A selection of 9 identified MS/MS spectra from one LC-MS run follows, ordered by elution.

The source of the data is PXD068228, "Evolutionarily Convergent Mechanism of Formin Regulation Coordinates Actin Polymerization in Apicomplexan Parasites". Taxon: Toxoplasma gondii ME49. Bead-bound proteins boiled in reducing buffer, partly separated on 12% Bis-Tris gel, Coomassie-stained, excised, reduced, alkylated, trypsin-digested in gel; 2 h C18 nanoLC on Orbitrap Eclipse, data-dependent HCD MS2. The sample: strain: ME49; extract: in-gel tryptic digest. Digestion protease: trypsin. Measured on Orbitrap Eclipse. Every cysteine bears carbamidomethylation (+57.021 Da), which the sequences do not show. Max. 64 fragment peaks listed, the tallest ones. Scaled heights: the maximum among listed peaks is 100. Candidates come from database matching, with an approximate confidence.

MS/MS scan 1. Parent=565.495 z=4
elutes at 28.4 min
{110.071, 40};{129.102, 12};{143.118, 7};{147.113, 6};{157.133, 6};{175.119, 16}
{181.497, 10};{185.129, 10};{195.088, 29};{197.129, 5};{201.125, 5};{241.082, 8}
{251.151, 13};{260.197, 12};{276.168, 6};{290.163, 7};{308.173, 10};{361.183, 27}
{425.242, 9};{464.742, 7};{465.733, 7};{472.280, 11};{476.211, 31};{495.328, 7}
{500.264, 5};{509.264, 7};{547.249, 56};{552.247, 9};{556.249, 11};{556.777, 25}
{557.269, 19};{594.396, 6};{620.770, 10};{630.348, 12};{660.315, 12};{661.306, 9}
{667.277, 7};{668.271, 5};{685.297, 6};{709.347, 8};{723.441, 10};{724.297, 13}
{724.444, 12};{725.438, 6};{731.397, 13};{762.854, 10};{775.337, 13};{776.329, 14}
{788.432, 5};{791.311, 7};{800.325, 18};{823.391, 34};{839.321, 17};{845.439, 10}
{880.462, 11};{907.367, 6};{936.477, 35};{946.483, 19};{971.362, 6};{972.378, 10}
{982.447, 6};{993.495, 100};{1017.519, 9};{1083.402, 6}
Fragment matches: 175.119 = y1 +R; 361.183 = y3 +GE; 476.211 = y4 +D; 547.249 = y5 +A; 251.151 = b2 +HL; 982.447 = b8; 556.249 = b9^2+ +E; 620.770 = b10^2+ +E; 685.297 = b11^2+ +E; 800.325 = b13^2+ +DD; 791.311 = b13-H2O^2+; 472.280 = int LKTE; 110.071 = imm. H
Best hit: HLKTEDEEEEEDDLADGER
Assignment confidence: 99%
Alternatives: nothing close
Modifications: none | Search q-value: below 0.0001 | Protein: Splicing factor U2AF protein (TGME49_308920, A0A125YHH5) | Species: Toxoplasma gondii

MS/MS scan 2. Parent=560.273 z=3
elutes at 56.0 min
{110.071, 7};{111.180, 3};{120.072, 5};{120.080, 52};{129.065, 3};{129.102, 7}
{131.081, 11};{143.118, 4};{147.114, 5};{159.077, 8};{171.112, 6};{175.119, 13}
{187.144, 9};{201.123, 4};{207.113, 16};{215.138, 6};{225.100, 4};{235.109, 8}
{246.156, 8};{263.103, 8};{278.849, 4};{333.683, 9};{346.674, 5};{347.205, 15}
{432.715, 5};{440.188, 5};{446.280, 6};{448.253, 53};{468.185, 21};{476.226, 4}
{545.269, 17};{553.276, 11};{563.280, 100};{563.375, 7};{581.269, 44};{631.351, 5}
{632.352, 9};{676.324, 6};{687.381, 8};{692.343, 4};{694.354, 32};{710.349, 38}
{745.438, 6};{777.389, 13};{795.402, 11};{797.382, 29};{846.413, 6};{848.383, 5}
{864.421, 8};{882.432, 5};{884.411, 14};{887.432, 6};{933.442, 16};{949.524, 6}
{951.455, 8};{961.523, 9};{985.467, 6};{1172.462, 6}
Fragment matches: 175.119 = y1 +R; 246.156 = y2 +A; 347.205 = y3 +T; 448.253 = y4 +T; 563.280 = y5 +D; 710.349 = y6 +F; 797.382 = y7 +S; 884.411 = y8 +S; 985.467 = y9 +T; 468.185 = b4; 581.269 = b5 +L; 694.354 = b6 +L; 795.402 = b7 +T; 882.432 = b8 +S; 545.269 = y5-H2O; 692.343 = y6-H2O; 346.674 = y6-H2O^2+; 777.389 = b7-H2O; 864.421 = b8-H2O; 432.715 = b8-H2O^2+; 951.455 = b9-H2O; 440.188 = a4; 553.276 = a5; 187.144 = int LT-CO; 207.113 = int SF-CO; 215.138 = int LT; 235.109 = int SF; 263.103 = int FD; 110.071 = imm. H; 120.080 = imm. F
Best hit: DNTHLLTSSFDTTAR
Assignment confidence: 99%
Alternatives: nothing close
Modifications: none | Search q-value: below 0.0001 | Protein: WD40 repeat-containing protein SMU1 (TGME49_290850, A0A125YRT3) | Species: Toxoplasma gondii

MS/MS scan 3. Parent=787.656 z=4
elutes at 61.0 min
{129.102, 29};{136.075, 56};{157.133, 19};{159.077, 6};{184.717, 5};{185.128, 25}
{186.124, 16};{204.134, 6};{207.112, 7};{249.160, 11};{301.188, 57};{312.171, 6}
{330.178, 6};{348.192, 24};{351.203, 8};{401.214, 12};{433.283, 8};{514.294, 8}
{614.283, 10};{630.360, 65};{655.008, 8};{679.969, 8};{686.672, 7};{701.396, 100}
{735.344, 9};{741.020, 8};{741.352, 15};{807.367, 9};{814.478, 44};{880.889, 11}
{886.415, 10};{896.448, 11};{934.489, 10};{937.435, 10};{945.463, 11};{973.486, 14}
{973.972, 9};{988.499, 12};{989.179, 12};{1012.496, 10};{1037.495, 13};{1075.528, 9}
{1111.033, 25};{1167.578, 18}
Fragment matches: 204.134 = y2 +GK; 301.188 = y3 +P; 630.360 = y7; 701.396 = y8 +A; 351.203 = y8^2+; 814.478 = y9 +L; 896.448 = y25^3+; 988.499 = y27^3+ +YL; 185.128 = b2 +LA; 348.192 = b3 +Y; 973.486 = b17^2+; 1037.495 = b18^2+ +Q; 1111.033 = b19^2+ +M(ox); 741.020 = b19^3+; 1167.578 = b20^2+ +L; 129.102 = y1-H2O; 186.124 = y2-H2O; 330.178 = b3-H2O; 157.133 = a2; 136.075 = imm. Y; 741.352 = b19^3+ M+1
Best hit: LAYLDAQKEQEAEKAEQQM(ox)LLAGSGKPGK
Assignment confidence: 90%
Alternatives: nothing close
Modifications: oxidation on M19 | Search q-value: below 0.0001 | Protein: DEAD/DEAH box helicase domain-containing protein (TGME49_294350, A0A125YTI6) | Species: Toxoplasma gondii

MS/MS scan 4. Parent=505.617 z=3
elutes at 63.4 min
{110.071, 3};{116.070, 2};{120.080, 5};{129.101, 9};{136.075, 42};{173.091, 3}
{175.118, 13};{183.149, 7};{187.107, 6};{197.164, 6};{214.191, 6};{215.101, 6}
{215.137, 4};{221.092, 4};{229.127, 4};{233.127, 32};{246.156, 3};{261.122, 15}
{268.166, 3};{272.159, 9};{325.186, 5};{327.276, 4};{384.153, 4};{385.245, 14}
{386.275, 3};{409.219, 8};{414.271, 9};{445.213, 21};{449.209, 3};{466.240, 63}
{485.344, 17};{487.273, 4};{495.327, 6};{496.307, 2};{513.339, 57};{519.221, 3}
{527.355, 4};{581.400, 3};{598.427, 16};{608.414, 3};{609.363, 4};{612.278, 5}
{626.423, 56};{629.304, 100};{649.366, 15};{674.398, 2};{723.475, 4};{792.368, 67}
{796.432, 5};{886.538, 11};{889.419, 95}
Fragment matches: 175.118 = y1 +R; 246.156 = y2 +A; 409.219 = y3 +Y; 466.240 = y4 +G; 629.304 = y5 +Y; 792.368 = y6 +Y; 889.419 = y7 +P; 445.213 = y7^2+; 414.271 = b4; 513.339 = b5 +V; 626.423 = b6 +I; 723.475 = b7 +P; 886.538 = b8 +Y; 229.127 = y2-NH3; 612.278 = y5-NH3; 495.327 = b5-H2O; 496.307 = b5-NH3; 608.414 = b6-H2O; 214.191 = a2; 386.275 = a4; 485.344 = a5; 598.427 = a6; 173.091 = int TA; 215.137 = int IT; 221.092 = int YG; 233.127 = int PY-CO; 261.122 = int PY; 272.159 = int TAV; 384.153 = int YYG; 385.245 = int ITAV; 136.075 = imm. Y
Best hit: KITAVIPYYGYAR
Assignment confidence: 99%
Alternatives: nothing close
Modifications: none | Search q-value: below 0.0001 | Protein: ribose-phosphate diphosphokinase (TGME49_220100, S8F5K6) | Species: Toxoplasma gondii

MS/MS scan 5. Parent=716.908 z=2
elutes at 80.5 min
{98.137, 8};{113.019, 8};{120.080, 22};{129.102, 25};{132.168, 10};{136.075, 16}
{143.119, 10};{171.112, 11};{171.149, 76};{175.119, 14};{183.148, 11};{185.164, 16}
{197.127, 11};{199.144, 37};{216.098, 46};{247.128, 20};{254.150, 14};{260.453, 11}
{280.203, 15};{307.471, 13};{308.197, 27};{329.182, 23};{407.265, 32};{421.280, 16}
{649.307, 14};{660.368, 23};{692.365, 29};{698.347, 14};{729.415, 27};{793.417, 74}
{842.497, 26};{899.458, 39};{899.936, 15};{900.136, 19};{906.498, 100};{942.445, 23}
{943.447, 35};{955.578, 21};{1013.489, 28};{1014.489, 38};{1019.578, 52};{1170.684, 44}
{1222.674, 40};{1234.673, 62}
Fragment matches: 692.365 = y6; 793.417 = y7 +T; 906.498 = y8 +L; 1019.578 = y9 +L; 1234.673 = y11 +SQ; 199.144 = b2 +VV; 129.102 = y1-H2O; 729.415 = y7-CH4SO; 842.497 = y8-CH4SO; 955.578 = y9-CH4SO; 171.149 = a2; 329.182 = int SQL
Best hit: VVSQLLTLM(ox)DGLK
Assignment confidence: 90%
Alternatives: nothing close
Modifications: oxidation on M9 | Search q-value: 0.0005 | Protein: Cell division protein CDC48CY (CDC48CY, A0A125YX45) | Species: Toxoplasma gondii
Apparently also in the isolation window: LPPLLPSPDAGLSR/2 at m/z 716.91, with 175.119 = y1; 308.197 = b3; 421.280 = b4; 899.458 = y9; 1222.674 = y12

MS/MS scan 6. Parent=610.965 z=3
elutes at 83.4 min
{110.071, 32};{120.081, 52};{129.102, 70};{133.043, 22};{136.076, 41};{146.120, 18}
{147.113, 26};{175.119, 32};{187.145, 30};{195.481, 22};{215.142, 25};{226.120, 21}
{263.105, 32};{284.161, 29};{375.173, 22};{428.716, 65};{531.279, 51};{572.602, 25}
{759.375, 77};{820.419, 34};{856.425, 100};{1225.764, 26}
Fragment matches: 147.113 = y1 +K; 531.279 = y5; 759.375 = y7 +PM; 856.425 = y8 +P; 428.716 = y8^2+; 215.142 = b2 +TL; 375.173 = b3 +C; 129.102 = y1-H2O; 187.145 = a2; 226.120 = int QP; 263.105 = int FD; 120.081 = imm. F; 133.043 = imm. C(cam)
Best hit: TLCIPFDQPPMPEGTK
Assignment confidence: 90%
Alternatives: nothing close
Modifications: only the fixed ones | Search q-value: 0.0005 | Protein: proline--tRNA ligase (TGME49_219850, S8G8I1) | Species: Toxoplasma gondii

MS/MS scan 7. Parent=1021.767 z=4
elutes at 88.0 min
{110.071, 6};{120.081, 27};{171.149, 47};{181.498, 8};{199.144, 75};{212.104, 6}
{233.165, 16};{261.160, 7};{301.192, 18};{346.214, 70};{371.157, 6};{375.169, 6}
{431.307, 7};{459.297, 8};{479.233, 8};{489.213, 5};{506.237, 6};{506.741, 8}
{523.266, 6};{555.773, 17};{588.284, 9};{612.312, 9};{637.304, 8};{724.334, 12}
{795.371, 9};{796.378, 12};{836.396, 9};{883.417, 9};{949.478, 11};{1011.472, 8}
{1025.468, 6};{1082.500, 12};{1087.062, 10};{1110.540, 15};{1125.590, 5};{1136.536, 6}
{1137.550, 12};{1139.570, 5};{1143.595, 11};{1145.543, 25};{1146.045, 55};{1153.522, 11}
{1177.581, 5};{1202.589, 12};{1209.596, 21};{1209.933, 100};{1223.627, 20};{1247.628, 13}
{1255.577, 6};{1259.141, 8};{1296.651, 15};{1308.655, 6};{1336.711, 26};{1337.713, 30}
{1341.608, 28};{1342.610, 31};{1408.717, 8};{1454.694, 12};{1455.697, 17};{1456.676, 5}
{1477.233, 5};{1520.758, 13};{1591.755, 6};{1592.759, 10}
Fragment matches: 479.233 = y4; 637.304 = y6 +GT; 724.334 = y7 +S; 795.371 = y8 +A; 1025.468 = y10 +TE; 1082.500 = y11 +G; 1153.522 = y12 +A; 1341.608 = y14 +ST; 1454.694 = y15 +I; 1591.755 = y16 +H; 796.378 = y16^2+; 1145.543 = y23^2+; 199.144 = b2 +VV; 346.214 = b3 +F; 459.297 = b4 +L; 375.169 = y3-NH3; 1136.536 = y23-H2O^2+; 171.149 = a2; 431.307 = a4; 371.157 = int PASD; 489.213 = int PNYN; 588.284 = int PNYNV; 110.071 = imm. H; 120.081 = imm. F; 1146.045 = y23^2+ M+1; 1342.610 = y14 M+1; 1455.697 = y15 M+1; 1592.759 = y16 M+1
Best hit: VVFLPNYNVSHAQVIIPASDLSQHISTAGTEASGTSNMK
Assignment confidence: 90%
Alternatives: nothing close
Modifications: none | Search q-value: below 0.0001 | Protein: Alpha-1,4 glucan phosphorylase (TGME49_310670, S8EYF4) | Species: Toxoplasma gondii

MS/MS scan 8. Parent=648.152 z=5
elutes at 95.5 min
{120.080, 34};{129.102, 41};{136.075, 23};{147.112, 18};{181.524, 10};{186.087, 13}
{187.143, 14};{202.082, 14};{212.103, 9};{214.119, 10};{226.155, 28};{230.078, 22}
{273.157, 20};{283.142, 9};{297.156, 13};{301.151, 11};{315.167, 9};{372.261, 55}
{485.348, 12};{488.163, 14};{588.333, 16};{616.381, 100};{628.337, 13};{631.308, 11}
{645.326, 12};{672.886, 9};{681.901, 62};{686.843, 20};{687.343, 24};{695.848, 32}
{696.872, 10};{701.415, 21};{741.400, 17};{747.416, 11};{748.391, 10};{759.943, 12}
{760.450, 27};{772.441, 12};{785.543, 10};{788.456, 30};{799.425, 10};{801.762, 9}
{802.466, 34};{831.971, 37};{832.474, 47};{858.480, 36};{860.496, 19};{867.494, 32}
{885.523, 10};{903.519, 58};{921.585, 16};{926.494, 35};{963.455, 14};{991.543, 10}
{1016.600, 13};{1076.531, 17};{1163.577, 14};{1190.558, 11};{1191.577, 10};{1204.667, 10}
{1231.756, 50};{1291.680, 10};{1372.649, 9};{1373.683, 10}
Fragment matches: 147.112 = y1 +K; 372.261 = y3 +PK; 485.348 = y4 +L; 921.585 = y8; 1231.756 = y11 +PNV; 616.381 = y11^2+; 681.901 = y12^2+ +M; 759.943 = y14^2+ +GV; 788.456 = y15^2+ +G; 831.971 = y16^2+ +S; 867.494 = y17^2+ +A; 230.078 = b2 +ND; 488.163 = b4 +EE; 963.455 = b8; 1076.531 = b9 +L; 1190.558 = b11 +GG; 645.326 = b12^2+ +V; 695.848 = b13^2+ +T; 129.102 = y1-H2O; 858.480 = y17-H2O^2+; 686.843 = b13-H2O^2+; 687.343 = b13-NH3^2+; 202.082 = a2; 212.103 = int PN; 214.119 = int NV; 226.155 = int PK; 301.151 = int SGGV; 315.167 = int GGVT; 120.080 = imm. F; 832.474 = y16^2+ M+1
Best hit: NDEELSKFLGGVTIASGGVMPNVHSVLLPKK
Assignment confidence: 99%
Alternatives: nothing close
Modifications: none | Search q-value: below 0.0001 | Protein: Histone H2A (TGME49_261250, A0A125YX75) | Species: Toxoplasma gondii

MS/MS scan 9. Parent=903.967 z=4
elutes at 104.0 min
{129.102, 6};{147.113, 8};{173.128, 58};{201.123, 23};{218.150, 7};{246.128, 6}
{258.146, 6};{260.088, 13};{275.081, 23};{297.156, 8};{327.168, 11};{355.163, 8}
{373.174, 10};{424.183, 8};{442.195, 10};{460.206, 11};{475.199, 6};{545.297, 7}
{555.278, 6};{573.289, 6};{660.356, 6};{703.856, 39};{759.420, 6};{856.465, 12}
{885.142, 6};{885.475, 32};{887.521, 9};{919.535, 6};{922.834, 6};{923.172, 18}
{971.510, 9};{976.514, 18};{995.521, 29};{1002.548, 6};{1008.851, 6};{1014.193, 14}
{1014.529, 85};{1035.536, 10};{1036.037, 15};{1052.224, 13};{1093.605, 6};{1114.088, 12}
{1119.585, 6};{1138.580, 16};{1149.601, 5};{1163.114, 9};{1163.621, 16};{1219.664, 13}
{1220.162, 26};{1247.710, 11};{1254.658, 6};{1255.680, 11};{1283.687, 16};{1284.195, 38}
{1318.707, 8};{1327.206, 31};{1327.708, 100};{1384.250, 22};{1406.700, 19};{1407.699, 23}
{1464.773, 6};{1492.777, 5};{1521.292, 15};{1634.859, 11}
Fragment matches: 147.113 = y1 +K; 218.150 = y2 +A; 660.356 = y6; 759.420 = y7 +V; 887.521 = y8 +K; 1002.548 = y9 +D; 1149.601 = y10 +F; 1406.700 = y12 +PC; 703.856 = y12^2+; 1035.536 = y19^2+; 1163.114 = y21^2+ +VR; 1219.664 = y22^2+ +I; 1283.687 = y24^2+ +GA; 1327.206 = y25^2+ +S; 885.142 = y25^3+; 922.834 = y26^3+ +I; 1014.193 = y29^3+ +GGC; 201.123 = b2 +SL; 258.146 = b3 +G; 373.174 = b4 +D; 460.206 = b5 +S; 573.289 = b6 +I; 129.102 = y1-H2O; 1318.707 = y25-NH3^2+; 355.163 = b4-H2O; 442.195 = b5-H2O; 555.278 = b6-H2O; 173.128 = a2; 545.297 = a6; 260.088 = int GDS; 275.081 = int GGC; 923.172 = y26^3+ M+1; 1036.037 = y19^2+ M+1; 1163.621 = y21^2+ M+1; 1220.162 = y22^2+ M+1; 1284.195 = y24^2+ M+1; 1407.699 = y12 M+1
Best hit: SLGDSIGGCISGAIVRPPLGLGEPCFDKVEAELAK
Assignment confidence: 99%
Alternatives: nothing close
Modifications: only the fixed ones | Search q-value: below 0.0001